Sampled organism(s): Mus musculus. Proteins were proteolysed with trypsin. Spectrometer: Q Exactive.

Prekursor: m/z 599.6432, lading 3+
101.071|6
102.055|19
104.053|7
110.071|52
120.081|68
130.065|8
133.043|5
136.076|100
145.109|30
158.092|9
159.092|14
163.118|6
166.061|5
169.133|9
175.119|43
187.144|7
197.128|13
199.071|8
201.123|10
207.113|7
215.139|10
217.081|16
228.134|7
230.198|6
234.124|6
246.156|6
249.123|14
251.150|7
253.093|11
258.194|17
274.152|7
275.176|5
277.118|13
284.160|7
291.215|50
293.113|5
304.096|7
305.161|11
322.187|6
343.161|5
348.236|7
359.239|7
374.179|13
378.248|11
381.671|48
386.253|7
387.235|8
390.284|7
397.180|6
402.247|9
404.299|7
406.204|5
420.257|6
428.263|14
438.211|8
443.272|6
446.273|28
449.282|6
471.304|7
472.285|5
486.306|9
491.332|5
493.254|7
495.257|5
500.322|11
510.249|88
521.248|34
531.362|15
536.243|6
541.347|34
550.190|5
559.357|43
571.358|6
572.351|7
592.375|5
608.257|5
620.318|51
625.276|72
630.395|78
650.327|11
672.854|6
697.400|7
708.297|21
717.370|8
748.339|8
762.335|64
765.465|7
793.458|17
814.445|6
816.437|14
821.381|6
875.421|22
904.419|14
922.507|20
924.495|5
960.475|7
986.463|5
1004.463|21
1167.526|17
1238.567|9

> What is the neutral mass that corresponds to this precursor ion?
That works out to 1795.908 Da: (m/z − 1.00728) × 3.

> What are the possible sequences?
[+144.1021]-ITSLAYEIHDGMFR
Probability correct: 0.99

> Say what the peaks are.
102.055 -> immonium E, 104.053 -> immonium M, 110.071 -> immonium H, 120.081 -> immonium F, 136.076 -> immonium Y, 145.109 -> intact tag, 158.092 -> y1-NH3, 175.119 -> y1, 201.123 -> internal SL, 230.198 -> a1, 251.150 -> internal IH, 253.093 -> internal HD, 258.194 -> b1, 293.113 -> internal YE, 304.096 -> internal DGM, 305.161 -> y2-NH3, 322.187 -> y2, 359.239 -> b2, 381.671 -> y6++, 428.263 -> b3-H2O, 438.211 -> y7++, 446.273 -> b3, 510.249 -> y4, 531.362 -> a4, 541.347 -> b4-H2O, 559.357 -> b4, 625.276 -> y5, 630.395 -> b5, 672.854 -> b11++, 762.335 -> y6, 765.465 -> a6, 793.458 -> b6, 875.421 -> y7, 922.507 -> b7, 1004.463 -> y8, 1167.526 -> y9, 1238.567 -> y10

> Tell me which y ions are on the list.
y1, y2, y4, y5, y6, y7, y8, y9 and y10.